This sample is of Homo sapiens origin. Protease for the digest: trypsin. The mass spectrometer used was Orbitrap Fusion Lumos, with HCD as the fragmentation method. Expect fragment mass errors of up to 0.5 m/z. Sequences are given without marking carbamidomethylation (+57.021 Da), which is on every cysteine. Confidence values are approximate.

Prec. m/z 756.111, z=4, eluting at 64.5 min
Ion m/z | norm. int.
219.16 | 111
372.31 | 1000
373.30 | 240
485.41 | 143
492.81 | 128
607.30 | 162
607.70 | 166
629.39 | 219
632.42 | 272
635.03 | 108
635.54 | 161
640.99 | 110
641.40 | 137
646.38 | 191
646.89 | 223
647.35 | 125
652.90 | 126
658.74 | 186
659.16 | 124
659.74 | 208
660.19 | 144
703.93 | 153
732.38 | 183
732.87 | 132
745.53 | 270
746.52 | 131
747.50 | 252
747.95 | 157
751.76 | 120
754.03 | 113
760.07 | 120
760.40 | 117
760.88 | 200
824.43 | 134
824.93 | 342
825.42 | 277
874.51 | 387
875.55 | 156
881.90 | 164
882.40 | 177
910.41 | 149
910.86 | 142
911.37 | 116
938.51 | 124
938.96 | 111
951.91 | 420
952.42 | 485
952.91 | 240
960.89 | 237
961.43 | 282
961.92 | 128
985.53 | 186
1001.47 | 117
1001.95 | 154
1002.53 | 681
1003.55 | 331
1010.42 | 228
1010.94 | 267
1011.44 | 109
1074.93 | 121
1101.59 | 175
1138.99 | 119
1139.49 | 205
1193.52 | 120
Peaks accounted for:
- y4, 372.31
- y5, 485.41
- y6, 632.42
- y7, 745.53
- y8, 874.51
- y9, 1002.53
- y10, 1101.59
- b13(2+), 646.38
- b14(2+), 703.93
- b15(2+), 732.38
- b16(2+), 760.88
- b17(2+), 824.93
- b18(2+), 881.90
- b19(2+), 910.41
- b20(2+), 960.89
- b21(2+), 1010.42
- b23(2+), 1138.99
- y9-NH3, 985.53
- b20-H2O(2+), 951.91
- b21-H2O(2+), 1001.47
- y4 isotope, 373.30
- y7 isotope, 746.52
- y8 isotope, 875.55
- y9 isotope, 1003.55
Call: GRGGPPGQFHDNAN[Deamidated]GGQNGTVQEIM[Oxidation]IPAGK
Probability: 55%
Runners-up: GRGGPPGQFHDN[Deamidated]ANGGQNGTVQEIM[Oxidation]IPAGK (10%); GRGGPPGQFHDNANGGQN[Deamidated]GTVQEIM[Oxidation]IPAGK (10%); none of these (25%)
Observed mass: 3020.415 Da